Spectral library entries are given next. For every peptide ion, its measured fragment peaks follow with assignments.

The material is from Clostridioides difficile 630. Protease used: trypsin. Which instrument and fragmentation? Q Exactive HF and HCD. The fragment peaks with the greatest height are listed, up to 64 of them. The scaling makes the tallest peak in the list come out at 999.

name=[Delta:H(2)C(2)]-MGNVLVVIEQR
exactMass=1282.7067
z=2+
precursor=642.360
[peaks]
104.053 [17] <M immonium>,
113.072 [11],
120.081 [77],
129.103 [45],
130.069 [116] <a1>,
130.086 [15],
136.076 [52],
147.113 [19],
158.093 [19] <y1-NH3>,
175.120 [96] <y1>,
185.166 [14] <internal VL-CO>,
186.124 [33] <internal NV-CO>,
187.090 [54] <a2>,
198.087 [73],
199.144 [10] <internal VV>,
200.139 [19],
201.124 [16],
211.143 [10],
213.160 [38] <internal VL>,
214.120 [20] <internal NV>,
215.085 [261] <b2>,
252.133 [35],
286.152 [39] <y2-NH3>,
297.155 [22],
301.134 [54] <a3>,
303.177 [223] <y2>,
305.989 [18],
312.229 [43] <internal VLV>,
327.203 [11] <internal NVL>,
329.128 [999] <b3>,
357.162 [10],
383.175 [196],
397.184 [14],
400.145 [19],
400.202 [472] <a4>,
407.213 [13],
415.191 [14] <y3-NH3>,
428.196 [519] <b4>,
432.221 [78] <y3>,
470.275 [10],
496.258 [73],
528.276 [16] <y4-NH3>,
541.279 [124] <b5>,
545.307 [161] <y4>,
627.352 [12] <y5-NH3>,
640.359 [30],
644.373 [468] <y5>,
726.402 [13],
743.289 [13],
743.442 [725] <y6>,
743.599 [11],
839.501 [10] <y7-NH3>,
856.526 [805] <y7>,
866.506 [22],
955.590 [107] <y8>,
956.606 [35],
1056.560 [11],
1069.641 [62] <y9>,
1126.655 [44] <y10>
Confidence: 90%

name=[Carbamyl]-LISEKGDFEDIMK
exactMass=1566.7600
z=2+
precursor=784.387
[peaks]
104.053 [76] <M immonium>,
120.081 [131] <F immonium>,
129.102 [999] <a1>,
130.087 [248] <y1-NH3>,
136.076 [943],
136.087 [59],
147.113 [576] <y1>,
157.097 [334] <b1>,
175.119 [42],
199.181 [188],
201.124 [49] <internal IS>,
210.253 [255],
227.174 [46],
229.118 [47] <internal DI>,
240.135 [61],
242.187 [40] <a2>,
270.181 [257] <b2>,
278.153 [368] <y2>,
305.999 [55],
310.176 [45],
312.155 [54],
327.133 [50],
339.202 [146] <b3-H2O>,
355.128 [412],
357.215 [56] <b3>,
381.215 [64],
391.238 [141] <y3>,
426.167 [209],
456.211 [41],
474.218 [44],
480.285 [63],
495.191 [145],
506.267 [49] <y4>,
541.767 [78] <y9++>,
542.259 [42],
624.225 [65],
625.237 [130],
649.803 [178] <y11++>,
677.273 [56],
692.297 [59],
706.348 [140] <y12++>,
723.369 [47],
724.365 [64],
762.885 [211],
777.388 [43],
782.384 [54] <y6>,
794.404 [155],
795.405 [163],
805.373 [54],
897.423 [40],
907.489 [53],
908.350 [70],
909.514 [41],
936.410 [77] <y8-H2O>,
954.427 [544] <y8>,
1021.449 [141],
1082.514 [287] <y9>,
1124.561 [152],
1134.532 [82],
1160.511 [45] <b10-NH3>,
1177.536 [212] <b10>,
1211.562 [42] <y10>,
1298.582 [316] <y11>,
1299.614 [74]
Confidence: 90%

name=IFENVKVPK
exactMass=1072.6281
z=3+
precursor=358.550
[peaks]
102.055 [30] <E immonium>,
103.054 [33],
120.081 [999] <F immonium>,
129.103 [353] <y1-H2O>,
130.086 [105] <y1-NH3>,
133.086 [25],
136.076 [77],
143.118 [79],
147.113 [200] <y1>,
175.119 [70],
186.091 [61],
186.123 [69] <internal NV-CO>,
197.129 [32] <internal VP>,
198.148 [37],
199.181 [23],
201.123 [63],
214.118 [35] <internal NV>,
226.082 [26] <internal EN-H2O>,
226.157 [123] <y2-H2O>,
228.170 [20] <internal VK>,
233.165 [70] <a2>,
242.150 [59],
244.094 [31] <internal EN>,
244.166 [436] <y2>,
249.124 [407] <internal FE-CO>,
261.159 [22] <b2>,
269.222 [31],
277.120 [135] <internal FE>,
288.006 [33],
304.164 [24],
305.992 [46],
307.689 [20],
324.986 [64],
341.018 [377],
342.214 [58] <internal NVK>,
342.726 [37] <y6++>,
342.996 [60],
343.161 [25] <internal ENV>,
343.233 [95] <y3>,
344.976 [66],
370.172 [24],
391.163 [77] <internal FEN>,
398.240 [90] <y7-H2O++>,
423.273 [23],
432.248 [25],
441.283 [265] <internal NVKV>,
462.234 [35],
471.259 [21] <internal ENVK>,
471.331 [64] <y4>,
472.259 [26] <y8-NH3++>,
480.779 [126] <y8++>,
489.277 [20],
490.233 [25] <internal FENV>,
500.282 [126],
552.317 [74],
570.322 [97],
570.408 [22] <y5>,
613.362 [88],
619.327 [26],
667.414 [23] <y6-NH3>,
684.443 [178] <y6>,
717.394 [75],
813.481 [61] <y7>,
814.467 [27]
Confidence: 99%